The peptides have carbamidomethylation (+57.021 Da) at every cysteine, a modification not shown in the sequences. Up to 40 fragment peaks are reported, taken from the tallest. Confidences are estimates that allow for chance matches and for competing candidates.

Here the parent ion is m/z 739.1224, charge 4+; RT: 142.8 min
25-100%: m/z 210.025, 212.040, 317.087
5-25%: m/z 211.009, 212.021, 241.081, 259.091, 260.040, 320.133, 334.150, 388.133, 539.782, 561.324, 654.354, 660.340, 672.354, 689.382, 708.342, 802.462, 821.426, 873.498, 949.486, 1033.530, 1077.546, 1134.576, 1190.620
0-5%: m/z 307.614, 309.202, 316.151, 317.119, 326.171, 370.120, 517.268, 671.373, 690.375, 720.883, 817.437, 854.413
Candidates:
1. DAWVHVIQQLEEEEITCALQSDLVK, high
PTMs: only the fixed ones | Elemental formula: C129H205N33O44S | Calculated monoisotopic mass: 2952.4539 Da | Mass error: +2.2 ppm | Matched intensity: 48% | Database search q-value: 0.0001 | Order not fixed by the main ion series: D1-V6, E12-I15, S21-K25
Matched peaks: 561.324 [y5]; 689.382 [y6]; 802.462 [y7]; 873.498 [y8]; 1033.530 [y9]; 517.268 [y9 2+]; 1134.576 [y10]; 708.342 [b6]; 821.426 [b7]; 949.486 [b8]; 1077.546 [b9]; 1190.620 [b10]; 660.340 [b11 2+]; 671.373 [y6-H2O]; 672.354 [y6-NH3]; 241.081 [internal EE-H2O]; 259.091 [internal EE]; 316.151 [internal SDL]; 370.120 [internal EEE-H2O]; 388.133 [internal EEE]

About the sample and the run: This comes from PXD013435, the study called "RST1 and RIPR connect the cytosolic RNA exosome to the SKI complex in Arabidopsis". Origin (species): Arabidopsis thaliana. The digesting enzyme was trypsin. The spectra were recorded on Q Exactive.